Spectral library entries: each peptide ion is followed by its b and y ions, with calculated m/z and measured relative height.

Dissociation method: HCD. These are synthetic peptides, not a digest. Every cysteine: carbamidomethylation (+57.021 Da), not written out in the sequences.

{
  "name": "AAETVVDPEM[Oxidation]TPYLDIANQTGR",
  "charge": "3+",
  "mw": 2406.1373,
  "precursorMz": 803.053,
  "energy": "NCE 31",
  "msms": [[1247.6378, 100, "y11"], [646.3267, 95, "y6"], [175.1190, 86, "y1"], [874.4377, 82, "y8"], [759.4108, 81, "y7"], [472.2402, 67, "b5"], [987.5218, 45, "y9"], [575.2896, 45, "y5"], [143.0815, 40, "b2"], [272.1241, 40, "b3"], [571.3086, 35, "b6"], [373.1718, 28, "b4"], [1348.6855, 25, "y12"], [861.4118, 22, "y15++"], [333.1881, 20, "y3"], [461.2467, 20, "y4"], [232.1404, 16, "y2"], [1150.5851, 15, "y10"], [674.8464, 12, "y12++"], [624.3226, 8, "y11++"], [783.3883, 7, "b8"], [686.3356, 6, "b7"], [1624.7635, 5, "y14"], [918.9253, 5, "y16++"], [1017.9937, 4, "y18++"], [1495.7209, 4, "y13"], [494.2645, 4, "y9++"], [912.4309, 3, "b9"], [1160.5140, 3, "b11"], [812.8854, 3, "y14++"], [1068.5176, 2, "y19++"], [1721.8163, 1, "y15"]]
}

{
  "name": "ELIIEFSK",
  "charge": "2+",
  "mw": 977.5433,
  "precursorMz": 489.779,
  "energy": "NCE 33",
  "msms": [[736.4240, 100, "y6"], [243.1339, 51, "b2"], [381.2133, 40, "y3"], [356.2180, 35, "b3"], [234.1448, 33, "y2"], [623.3399, 29, "y5"], [849.5081, 20, "y7"], [147.1128, 18, "y1"], [469.3021, 4, "b4"]]
}

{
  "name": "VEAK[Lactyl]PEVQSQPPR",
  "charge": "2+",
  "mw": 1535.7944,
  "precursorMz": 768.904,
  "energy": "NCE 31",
  "msms": [[1037.5375, 100, "y9"], [229.1183, 23, "b2"], [369.2245, 17, "y3"], [175.1190, 11, "y1"], [519.2723, 10, "y9++"], [300.1554, 10, "b3"], [811.4421, 7, "y7"], [712.3737, 7, "y6"], [500.2715, 5, "b4"], [584.3151, 5, "y5"], [619.3304, 4, "y10++"], [1308.6907, 4, "y11"], [497.2831, 3, "y4"], [1237.6536, 3, "y10"], [654.8489, 2, "y11++"], [940.4847, 2, "y8"], [584.7958, 1, "b10++"], [726.3668, 1, "b6"], [825.4352, 1, "b7"], [413.2213, 1, "b7++"], [1437.7333, 1, "y12"], [1168.5845, 1, "b10"]]
}

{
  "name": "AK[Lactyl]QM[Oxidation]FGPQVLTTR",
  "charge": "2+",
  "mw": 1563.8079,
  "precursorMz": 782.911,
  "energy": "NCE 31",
  "msms": [[175.1190, 100, "y1"], [272.1605, 70, "b2"], [747.3927, 44, "y12++"], [871.4996, 41, "y8"], [1293.6620, 31, "y11"], [400.2191, 29, "b3"], [814.4781, 27, "y7"], [377.2143, 25, "y3"], [547.2545, 23, "b4"], [276.1666, 20, "y2"], [1018.5680, 20, "y9"], [751.3444, 18, "b6"], [976.4557, 17, "b8"], [376.1758, 16, "b6++"], [1165.6034, 8, "y10"], [647.3347, 8, "y11++"], [694.3229, 8, "b5"], [1289.6559, 7, "b11"], [436.2534, 7, "y8++"], [509.7876, 6, "y9++"], [717.4254, 5, "y6"], [488.7315, 5, "b8++"], [695.8554, 4, "b12++"], [589.3668, 2, "y5"], [1188.6082, 1, "b10"], [645.3315, 1, "b11++"]]
}

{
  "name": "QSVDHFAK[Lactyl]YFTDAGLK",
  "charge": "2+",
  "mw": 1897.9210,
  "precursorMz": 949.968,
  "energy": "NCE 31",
  "msms": [[388.2554, 100, "y4"], [147.1128, 61, "y1"], [315.1663, 34, "b3"], [317.2183, 32, "y3"], [914.4618, 29, "y8"], [604.3301, 25, "y6"], [260.1969, 23, "y2"], [503.2824, 17, "y5"], [216.0979, 17, "b2"], [751.3985, 16, "y7"], [1114.5779, 16, "y9"], [430.1932, 15, "b4"], [1332.6835, 15, "y11"], [1185.6150, 14, "y10"], [985.4738, 13, "b8"], [714.3206, 12, "b6"], [493.2405, 11, "b8++"], [785.3577, 11, "b7"], [567.2521, 10, "b5"], [1148.5371, 6, "b9"], [735.3748, 5, "y12++"], [792.8883, 3, "y13++"], [1584.7693, 3, "y13"], [885.9385, 2, "y15++"], [698.8303, 2, "b11++"], [820.3730, 2, "b14++"], [1639.7388, 1, "b14"], [1770.8698, 1, "y15"], [842.4225, 1, "y14++"], [1752.8228, 1, "b15"], [1469.7423, 1, "y12"], [1511.6802, 1, "b12"], [648.3064, 1, "b10++"]]
}